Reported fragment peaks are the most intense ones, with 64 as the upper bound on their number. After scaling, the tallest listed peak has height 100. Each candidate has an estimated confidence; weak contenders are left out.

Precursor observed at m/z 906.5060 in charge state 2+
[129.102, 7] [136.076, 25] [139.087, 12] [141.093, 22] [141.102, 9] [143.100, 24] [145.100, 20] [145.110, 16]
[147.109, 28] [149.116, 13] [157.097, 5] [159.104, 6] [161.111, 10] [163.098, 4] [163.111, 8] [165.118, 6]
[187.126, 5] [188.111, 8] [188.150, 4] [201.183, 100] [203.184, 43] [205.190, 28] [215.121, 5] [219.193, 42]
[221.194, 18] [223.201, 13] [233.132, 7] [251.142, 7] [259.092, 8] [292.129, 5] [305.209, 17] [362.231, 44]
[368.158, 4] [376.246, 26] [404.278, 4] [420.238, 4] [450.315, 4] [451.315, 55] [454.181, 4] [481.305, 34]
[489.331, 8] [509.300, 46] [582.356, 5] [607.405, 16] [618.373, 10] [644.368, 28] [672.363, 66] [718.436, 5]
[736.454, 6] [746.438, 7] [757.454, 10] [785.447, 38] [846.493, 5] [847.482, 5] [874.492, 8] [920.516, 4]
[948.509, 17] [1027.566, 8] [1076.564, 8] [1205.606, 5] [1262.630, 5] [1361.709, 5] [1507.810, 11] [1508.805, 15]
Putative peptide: [+304.2054]-GFYIYQEGVK[+304.2054]
Confidence: 99%
Modified residues: an iTRAQ 8-plex tag on the N-terminus and an iTRAQ 8-plex tag on K10; Calculated mass: 1811.0079 Da; Error: -5.8 ppm; Explained intensity: 45%; Bond coverage: 9 of 9; Protein match: Trifunctional enzyme subunit alpha, mitochondrial (HADHA, P40939); Protein positions: 635-644; Order not shown by the fragments: none
Fragment assignments:
y1 +K[+304.2054]: 451.315
y3 +GV: 607.405
y4 +E: 736.454
y6 +YQ: 1027.566
b1 +[+304.2054]-G: 362.231
b2 +F: 509.300
b3 +Y: 672.363
b4 +I: 785.447
b5 +Y: 948.509
b6 +Q: 1076.564
b7 +E: 1205.606
b8 +G: 1262.630
b9 +V: 1361.709
y4-H2O: 718.436
y5-H2O: 846.493
y5-NH3: 847.482
a2: 481.305
a3: 644.368
a4: 757.454
a5: 920.516
int(GV-CO): 129.102
int(GV): 157.097
int(YQ): 292.129
imm Y: 136.076
whole tag: 305.209

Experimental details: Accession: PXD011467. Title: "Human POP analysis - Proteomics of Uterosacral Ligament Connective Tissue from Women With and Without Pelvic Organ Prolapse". The analysed material came from Homo sapiens. Peptides were produced with trypsin as the protease. Spectra from Q Exactive.